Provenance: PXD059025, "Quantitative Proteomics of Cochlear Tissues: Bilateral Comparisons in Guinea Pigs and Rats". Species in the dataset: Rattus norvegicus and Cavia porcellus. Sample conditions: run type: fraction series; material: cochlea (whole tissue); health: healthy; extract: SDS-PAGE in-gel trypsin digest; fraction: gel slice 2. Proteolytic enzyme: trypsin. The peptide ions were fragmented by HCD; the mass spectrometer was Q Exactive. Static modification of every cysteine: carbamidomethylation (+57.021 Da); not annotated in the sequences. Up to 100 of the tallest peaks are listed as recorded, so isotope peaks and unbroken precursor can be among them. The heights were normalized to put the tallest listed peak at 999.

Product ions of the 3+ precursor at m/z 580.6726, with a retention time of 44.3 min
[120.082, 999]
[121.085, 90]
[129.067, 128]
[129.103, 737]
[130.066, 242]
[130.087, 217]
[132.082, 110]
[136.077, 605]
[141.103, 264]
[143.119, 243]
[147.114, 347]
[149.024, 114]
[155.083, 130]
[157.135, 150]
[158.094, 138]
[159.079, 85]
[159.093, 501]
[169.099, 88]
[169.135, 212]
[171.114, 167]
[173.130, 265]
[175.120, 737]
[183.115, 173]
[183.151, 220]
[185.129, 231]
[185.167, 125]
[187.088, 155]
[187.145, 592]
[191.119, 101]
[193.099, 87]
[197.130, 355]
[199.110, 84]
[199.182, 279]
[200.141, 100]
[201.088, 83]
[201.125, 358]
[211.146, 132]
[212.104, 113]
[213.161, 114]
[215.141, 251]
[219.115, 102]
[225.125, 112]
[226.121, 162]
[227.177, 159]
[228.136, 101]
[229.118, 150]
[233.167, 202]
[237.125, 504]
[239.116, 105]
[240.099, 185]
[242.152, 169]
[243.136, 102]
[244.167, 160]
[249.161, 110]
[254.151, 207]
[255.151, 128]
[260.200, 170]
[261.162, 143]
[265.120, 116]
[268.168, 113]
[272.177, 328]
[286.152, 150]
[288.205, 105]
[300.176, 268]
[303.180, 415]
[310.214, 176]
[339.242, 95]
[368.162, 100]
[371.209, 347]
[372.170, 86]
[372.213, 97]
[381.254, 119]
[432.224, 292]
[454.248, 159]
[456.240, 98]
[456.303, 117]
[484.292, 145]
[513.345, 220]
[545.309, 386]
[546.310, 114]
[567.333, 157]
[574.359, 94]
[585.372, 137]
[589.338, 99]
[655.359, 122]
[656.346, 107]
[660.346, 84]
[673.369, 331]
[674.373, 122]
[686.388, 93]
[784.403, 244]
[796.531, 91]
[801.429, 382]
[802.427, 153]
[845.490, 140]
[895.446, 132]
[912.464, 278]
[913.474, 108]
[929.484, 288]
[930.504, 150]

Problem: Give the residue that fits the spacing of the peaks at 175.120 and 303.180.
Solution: The separation is 128.060, consistent with glutamine (Q) at residue mass 128.059.

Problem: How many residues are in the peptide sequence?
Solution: It has 14 residues.

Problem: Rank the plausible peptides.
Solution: LWALLTIQQQLEQR (0.99)

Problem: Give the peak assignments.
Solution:
* 158.094 = y1-NH3+
* 159.093 = imm. W
* 175.120 = y1+
* 272.177 = a2+
* 286.152 = y2-NH3+
* 300.176 = b2+
* 303.180 = y2+
* 371.209 = b3+
* 372.213 = b3+ M+1
* 432.224 = y3+
* 456.240 = y7-H2O++
* 456.303 = a4+
* 484.292 = b4+
* 545.309 = y4+
* 546.310 = y4+ M+1
* 655.359 = y5-H2O+
* 656.346 = y5-NH3+
* 673.369 = y5+
* 674.373 = y5+ M+1
* 784.403 = y6-NH3+
* 801.429 = y6+
* 802.427 = y6+ M+1
* 912.464 = y7-NH3+
* 913.474 = y7-NH3+ M+1
* 929.484 = y7+

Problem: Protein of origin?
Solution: Inter alpha-trypsin inhibitor, heavy chain 4 (Itih4, F7EYF5, Rattus norvegicus), residues 547 to 560.

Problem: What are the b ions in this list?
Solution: b2, b3 and b4.

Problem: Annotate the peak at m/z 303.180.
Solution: Ion y2+ is the peak at m/z 303.180: the last 2 residues (QR), charge 1+.